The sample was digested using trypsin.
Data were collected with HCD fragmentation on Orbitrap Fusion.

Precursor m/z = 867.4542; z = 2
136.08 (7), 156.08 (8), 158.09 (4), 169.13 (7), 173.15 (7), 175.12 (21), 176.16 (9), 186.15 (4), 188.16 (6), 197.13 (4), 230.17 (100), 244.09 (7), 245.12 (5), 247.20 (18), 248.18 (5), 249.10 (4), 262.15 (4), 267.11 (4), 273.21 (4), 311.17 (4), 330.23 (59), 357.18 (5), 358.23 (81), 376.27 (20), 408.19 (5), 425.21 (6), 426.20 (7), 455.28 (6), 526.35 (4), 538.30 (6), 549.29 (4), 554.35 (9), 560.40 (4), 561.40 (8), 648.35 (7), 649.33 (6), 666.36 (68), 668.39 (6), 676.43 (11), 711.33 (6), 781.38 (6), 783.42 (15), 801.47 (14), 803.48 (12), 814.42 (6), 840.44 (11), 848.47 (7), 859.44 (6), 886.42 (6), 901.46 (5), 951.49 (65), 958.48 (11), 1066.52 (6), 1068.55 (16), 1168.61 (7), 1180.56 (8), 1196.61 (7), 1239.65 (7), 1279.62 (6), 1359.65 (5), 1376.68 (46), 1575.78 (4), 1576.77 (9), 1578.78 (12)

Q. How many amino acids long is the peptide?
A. The peptide has 13 residues.

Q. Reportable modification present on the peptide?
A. Yes. Mods: a TMT 6/10/11-plex tag on the N-terminus.

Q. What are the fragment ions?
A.
| m/z | ion |
|---|---|
| 136.08 | imm. Y |
| 158.09 | y1-NH3+ |
| 169.13 | int(PV-CO) |
| 175.12 | y1+ |
| 197.13 | int(PV) |
| 230.17 | whole tag |
| 244.09 | int(DQ) |
| 245.12 | y2-NH3+ |
| 262.15 | y2+ |
| 311.17 | int(PVN) |
| 330.23 | a1+ |
| 357.18 | int(IDQ) |
| 358.23 | b1+ |
| 408.19 | y3-NH3+ |
| 425.21 | y3+ |
| 426.20 | int(PVND) |
| 455.28 | b2+ |
| 526.35 | a3+ |
| 538.30 | y4+ |
| 554.35 | b3+ |
| 648.35 | y5-H2O+ |
| 649.33 | y5-NH3+ |
| 666.36 | y5+ |
| 668.39 | b4+ |
| 781.38 | y6+ |
| 783.42 | b5+ |
| 840.44 | b6+ |
| 951.49 | y8+ |
| 1066.52 | y9+ |
| 1068.55 | b8+ |
| 1168.61 | a9+ |
| 1180.56 | y10+ |
| 1196.61 | b9+ |
| 1279.62 | y11+ |
| 1359.65 | y12-NH3+ |
| 1376.68 | y12+ |

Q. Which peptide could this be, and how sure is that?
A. [+229.1629]-QPVNDGIDQLYSR
Reliability: 0.99

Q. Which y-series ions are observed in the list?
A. y1, y2, y3, y4, y5, y6, y8, y9, y10, y11 and y12.